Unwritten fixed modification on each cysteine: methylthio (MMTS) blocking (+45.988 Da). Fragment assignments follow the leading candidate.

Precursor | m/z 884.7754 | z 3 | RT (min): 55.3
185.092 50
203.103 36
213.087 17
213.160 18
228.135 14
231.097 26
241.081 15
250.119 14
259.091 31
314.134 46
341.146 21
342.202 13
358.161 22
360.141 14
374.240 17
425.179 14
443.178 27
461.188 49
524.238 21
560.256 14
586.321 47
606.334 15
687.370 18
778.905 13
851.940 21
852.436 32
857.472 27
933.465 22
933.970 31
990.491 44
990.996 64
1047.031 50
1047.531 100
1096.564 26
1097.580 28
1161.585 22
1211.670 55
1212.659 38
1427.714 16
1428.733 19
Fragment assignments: 185.092 b2-H2O, 203.103 b2, 213.087 int. DP, 213.160 int. VL, 228.135 int. LN, 231.097 int. TE, 241.081 int. EE-H2O, 259.091 int. EE, 314.134 b3-H2O, 341.146 int. PDQ, 342.202 int. EVL, 358.161 int. EEV, 360.141 int. TEE, 374.240 y3, 425.179 int. NYF, 443.178 b4-H2O, 461.188 b4, 560.256 b5, 586.321 y5, 606.334 y11++, 687.370 y6, 851.940 y15++, 852.436 y15++ iso1, 857.472 y8, 933.465 y16++, 933.970 y16++ iso1, 990.491 y17++, 990.996 y17++ iso1, 1047.031 y18++, 1047.531 y18++ iso1, 1096.564 y19++, 1097.580 y10-NH3, 1211.670 y11
Putative peptide: TTEEVLNYFQTDPEKGLTPDQVK
P(correct): 99%
Mods: none; Explained intensity: 88%; Backbone bonds with an ion: 11 of 22; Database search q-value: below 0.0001; Taxon: Diaphorina citri; Measured neutral mass: 2651.304 Da

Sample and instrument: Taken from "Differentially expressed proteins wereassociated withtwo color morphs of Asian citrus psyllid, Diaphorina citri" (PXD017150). Sample: Diaphorina citri. Proteolytic enzyme: trypsin. Which instrument? Q Exactive.